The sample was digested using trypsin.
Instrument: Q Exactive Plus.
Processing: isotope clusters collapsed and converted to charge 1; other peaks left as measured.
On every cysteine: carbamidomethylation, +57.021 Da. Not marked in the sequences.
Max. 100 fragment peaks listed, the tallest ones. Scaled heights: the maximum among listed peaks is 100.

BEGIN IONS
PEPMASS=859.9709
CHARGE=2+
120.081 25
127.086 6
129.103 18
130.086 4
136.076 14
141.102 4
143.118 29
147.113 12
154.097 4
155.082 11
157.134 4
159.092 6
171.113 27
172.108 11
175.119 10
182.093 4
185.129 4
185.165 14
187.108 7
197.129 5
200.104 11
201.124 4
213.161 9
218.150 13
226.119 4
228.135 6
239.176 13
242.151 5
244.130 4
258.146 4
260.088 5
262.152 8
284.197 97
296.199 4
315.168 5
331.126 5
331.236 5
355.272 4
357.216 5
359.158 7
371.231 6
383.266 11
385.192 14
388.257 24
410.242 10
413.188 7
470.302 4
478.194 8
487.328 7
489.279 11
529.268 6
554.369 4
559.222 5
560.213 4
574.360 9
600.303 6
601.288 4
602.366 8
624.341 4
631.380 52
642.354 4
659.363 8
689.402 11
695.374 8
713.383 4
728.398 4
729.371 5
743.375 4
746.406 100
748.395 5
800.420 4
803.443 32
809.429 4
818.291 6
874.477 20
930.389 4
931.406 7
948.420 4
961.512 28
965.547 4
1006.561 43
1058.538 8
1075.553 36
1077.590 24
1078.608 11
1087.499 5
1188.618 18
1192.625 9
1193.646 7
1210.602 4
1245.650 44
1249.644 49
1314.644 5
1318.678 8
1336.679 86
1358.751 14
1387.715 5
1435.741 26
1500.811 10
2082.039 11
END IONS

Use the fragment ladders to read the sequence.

For precursor m/z 859.9709 and charge 2+: neutral mass 1717.927 Da.

y series, C-terminal residue first, counted from water plus a proton (19.018):
y1 147.113: +128.095 = K
y2 218.150: +71.037 = A
y3 331.236: +113.086 = L/I
y4 388.257: +57.021 = G
y5 487.328: +99.071 = V
y6 574.360: +87.032 = S
y7 631.380: +57.020 = G
y8 746.406: +115.026 = possibly D
y10 1006.561: +260.155 = perhaps F + L/I (order unknown)
y11 1077.590: +71.029 = A
y12 1192.625: +115.035 = D
y13 1249.644: +57.019 = G
y14 1336.679: +87.035 = S
y15 1435.741: +99.062 = V
Taking the last y ion from MH+ leaves 283.19 = residues left unassigned

b ladder (N-terminus first), start = proton (1.007):
b2 171.113: +170.106 = perhaps A + V, or G + L/I (order unknown)
b3 284.197: +113.084 = L/I
b4 383.266: +99.069 = V
b5 470.302: +87.036 = S
b7 642.354: +172.052 = perhaps D + G (order unknown)
b8 713.383: +71.029 = A

These steps get as far as (170.106 Da)LVSGDA(260.155 Da)(115.026 Da)GSVGLAK, leaving the gaps open. Any L could be I.

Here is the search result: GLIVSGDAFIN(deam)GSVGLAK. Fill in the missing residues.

The gap of 170.106 is GL, calculated 170.106.
The gap of 260.155 is FI, calculated 260.152.
The gap of 115.026 is N(deam), calculated 115.027.
Total: 1717.925 Da calculated, 1717.927 Da from the precursor.

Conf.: secure
Labelled peaks: {"y(1)": 147.113, "y(2)": 218.150, "y(3)": 331.236, "y(4)": 388.257, "y(5)": 487.328, "y(6)": 574.360, "y(7)": 631.380, "y(8)": 746.406, "y(10)": 1006.561, "y(11)": 1077.590, "y(12)": 1192.625, "y(13)": 1249.644, "y(14)": 1336.679, "y(15)": 1435.741, "b(2)": 171.113, "b(3)": 284.197, "b(4)": 383.266, "b(5)": 470.302, "b(7)": 642.354, "b(8)": 713.383, "y(1)-H2O": 129.103, "y(1)-NH3": 130.086, "y(2)-NH3": 201.124, "y(4)-NH3": 371.231, "y(8)-H2O": 728.398, "y(8)-NH3": 729.371, "y(14)-H2O": 1318.678, "b(7)-H2O": 624.341, "b(8)-H2O": 695.374, "a(2)": 143.118, "a(4)": 355.272, "internal-LA-CO": 157.134, "internal-LA": 185.129, "internal-IV-CO": 185.165, "internal-VS": 187.108, "internal-IV": 213.161, "internal-VSG-H2O": 226.119, "internal-GLA": 242.151, "internal-VSG": 244.130, "internal-SGD": 260.088, "internal-SGDA": 331.126, "internal-IVSG": 357.216, "internal-VSGD": 359.158, "immonium F": 120.081}